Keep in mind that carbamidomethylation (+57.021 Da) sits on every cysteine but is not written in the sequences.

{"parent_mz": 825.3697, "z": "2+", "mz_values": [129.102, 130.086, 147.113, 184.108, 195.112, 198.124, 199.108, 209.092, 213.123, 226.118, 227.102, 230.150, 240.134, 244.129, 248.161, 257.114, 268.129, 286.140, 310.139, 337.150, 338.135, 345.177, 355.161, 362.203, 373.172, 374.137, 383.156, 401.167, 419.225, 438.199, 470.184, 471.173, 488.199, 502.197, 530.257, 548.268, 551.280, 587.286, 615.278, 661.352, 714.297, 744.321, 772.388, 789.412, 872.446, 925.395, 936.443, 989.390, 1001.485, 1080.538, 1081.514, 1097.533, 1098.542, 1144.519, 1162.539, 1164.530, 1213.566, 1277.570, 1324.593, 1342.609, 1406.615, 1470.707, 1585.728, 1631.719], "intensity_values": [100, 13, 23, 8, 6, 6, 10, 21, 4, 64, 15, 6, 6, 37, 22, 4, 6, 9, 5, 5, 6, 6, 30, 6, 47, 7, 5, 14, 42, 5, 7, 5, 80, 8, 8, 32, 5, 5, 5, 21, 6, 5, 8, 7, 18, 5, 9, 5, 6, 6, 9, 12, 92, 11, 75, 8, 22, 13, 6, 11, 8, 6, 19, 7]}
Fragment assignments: {"y1 +K": 147.113, "y2 +T": 248.161, "y3 +N": 362.203, "y4 +G": 419.225, "y5 +E": 548.268, "y6 +I": 661.352, "y7 +Q": 789.412, "y8 +M[+15.9949]": 936.443, "y10 +PE": 1162.539, "y11 +D": 1277.570, "y12 +E": 1406.615, "b2 +DK": 244.129, "b3 +E": 373.172, "b4 +D": 488.199, "b6 +PE": 714.297, "b8 +M[+15.9949]Q": 989.390, "y1-H2O": 129.102, "y1-NH3": 130.086, "y2-H2O": 230.150, "y5-H2O": 530.257, "y7-NH3": 772.388, "y8-CH4SO": 872.446, "y9-CH4SO": 1001.485, "y10-CH4SO": 1098.542, "y11-CH4SO": 1213.566, "y12-CH4SO": 1342.609, "y13-CH4SO": 1470.707, "b2-H2O": 226.118, "b2-NH3": 227.102, "b3-H2O": 355.161, "b4-H2O": 470.184, "b4-NH3": 471.173, "b8-CH4SO": 925.395, "a3": 345.177, "internal PEM[+15.9949]": 374.137, "internal PEM[+15.9949]Q": 502.197, "internal PEM[+15.9949]QI": 615.278, "internal PEM[+15.9949]QIE": 744.321}
Peptide matches:
* DKEDPEM[+15.9949]QIEGNTK, probability 0.99
Modified residues: oxidation on M7
Formula: C66H108N18O29S
Bond coverage: 11 of 13
Source protein: Guanine nucleotide-binding protein-like 3 homolog (LOC118281266, A0A2H1W0I7)
Protein positions: 515-528
Species: Spodoptera frugiperda
Precursor neutral mass: 1648.725 Da

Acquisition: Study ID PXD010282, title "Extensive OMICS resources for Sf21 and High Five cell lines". The study covers Spodoptera frugiperda and Trichoplusia ni. Conditions of this sample: strain: Sf21; material: cells; extract: tryptic peptides, high pH reversed-phase prefractionated; method: MaxQuant Andromeda peak list, HCD FTMS. The peptides result from digestion with trypsin. Processing: isotope clusters collapsed and converted to charge 1; other peaks left as measured.